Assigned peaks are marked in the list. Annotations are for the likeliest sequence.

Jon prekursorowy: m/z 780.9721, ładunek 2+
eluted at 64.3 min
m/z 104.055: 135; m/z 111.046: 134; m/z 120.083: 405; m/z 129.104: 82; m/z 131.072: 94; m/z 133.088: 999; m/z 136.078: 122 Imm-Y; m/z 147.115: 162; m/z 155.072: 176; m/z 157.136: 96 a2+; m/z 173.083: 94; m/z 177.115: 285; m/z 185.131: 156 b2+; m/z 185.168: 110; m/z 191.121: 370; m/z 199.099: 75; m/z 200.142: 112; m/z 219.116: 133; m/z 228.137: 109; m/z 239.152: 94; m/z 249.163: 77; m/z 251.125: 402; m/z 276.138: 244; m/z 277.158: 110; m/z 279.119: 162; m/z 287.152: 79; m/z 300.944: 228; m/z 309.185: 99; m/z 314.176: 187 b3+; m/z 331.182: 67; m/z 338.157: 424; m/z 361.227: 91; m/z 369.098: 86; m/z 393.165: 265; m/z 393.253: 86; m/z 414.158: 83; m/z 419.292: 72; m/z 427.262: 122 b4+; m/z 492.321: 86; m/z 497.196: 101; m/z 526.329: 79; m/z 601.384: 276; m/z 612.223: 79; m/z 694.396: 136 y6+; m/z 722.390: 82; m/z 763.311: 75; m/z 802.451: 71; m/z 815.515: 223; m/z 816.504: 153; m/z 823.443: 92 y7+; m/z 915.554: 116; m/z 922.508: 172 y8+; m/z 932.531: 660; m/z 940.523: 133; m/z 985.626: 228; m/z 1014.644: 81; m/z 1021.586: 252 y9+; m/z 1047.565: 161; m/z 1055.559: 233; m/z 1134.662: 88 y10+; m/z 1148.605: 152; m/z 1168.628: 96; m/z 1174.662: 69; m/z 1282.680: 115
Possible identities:
#1 AIELLVVEGLVYSR, probability 90%
Formula: C72H121N17O21
Theoretical neutral mass: 1559.8923 Da
Explained intensity: 13%
Cleavages seen: 7 of 13
Source protein: GntR family transcriptional regulator (RAK27_00955, A0AAW9JL05)
Organism: Carnobacterium maltaromaticum
Measured neutral mass: 1559.930 Da
Probable second peptide in the scan: MFNLDFDSVVFVK/2 at m/z 780.91, with 147.115 (y1+); 279.119 (b2+); 393.165 (b3+); 393.253 (y3+); 492.321 (y4+); 940.523 (y8+); 1055.559 (y9+); 1282.680 (y11+)

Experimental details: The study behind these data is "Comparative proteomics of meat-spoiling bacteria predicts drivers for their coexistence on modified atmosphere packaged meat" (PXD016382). Sample conditions: material: bacterial cells; medium: meat simulation medium; time: exponential growth phase. Digestion was done with trypsin. Run on Q Exactive HF-X, fragmented with HCD.